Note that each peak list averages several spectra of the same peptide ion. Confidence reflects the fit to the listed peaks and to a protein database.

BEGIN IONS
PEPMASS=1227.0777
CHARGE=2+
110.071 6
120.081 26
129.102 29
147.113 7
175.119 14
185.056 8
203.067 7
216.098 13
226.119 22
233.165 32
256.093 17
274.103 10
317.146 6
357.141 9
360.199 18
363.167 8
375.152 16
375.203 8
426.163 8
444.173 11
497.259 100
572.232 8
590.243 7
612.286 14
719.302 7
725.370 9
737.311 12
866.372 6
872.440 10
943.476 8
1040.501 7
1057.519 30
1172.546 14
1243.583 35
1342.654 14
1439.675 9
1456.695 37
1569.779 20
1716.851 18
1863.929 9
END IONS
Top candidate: DSATSQFFINVADNAFLDHGQR (confidence 99%)
Modified residues: none
Chemical formula: C107H157N31O36
Calculated monoisotopic mass: 2452.1408 Da
Backbone bonds with an ion: 18 of 21
Protein's organism: Escherichia coli
Assigned peaks: y1+ (175.119); y3+ (360.199); y4+ (497.259); y5+ (612.286); y6+ (725.370); y7+ (872.440); y8+ (943.476); y9+ (1057.519); y10+ (1172.546); y11+ (1243.583); y12+ (1342.654); y13+ (1456.695); y14+ (1569.779); y15+ (1716.851); y16+ (1863.929); b2+ (203.067); b3+ (274.103); b4+ (375.152); b6+ (590.243); b7+ (737.311); y9-NH3+ (1040.501); y13-NH3+ (1439.675); b2-H2O+ (185.056); b3-H2O+ (256.093); b4-H2O+ (357.141); b5-H2O+ (444.173); b6-H2O+ (572.232); b7-H2O+ (719.302); b8-H2O+ (866.372); internal SQ (216.098); internal TSQ (317.146); internal SQF (363.167); internal FIN (375.203); H immonium (110.071); F immonium (120.081)

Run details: Source organism: Escherichia coli. Dissociation method: HCD.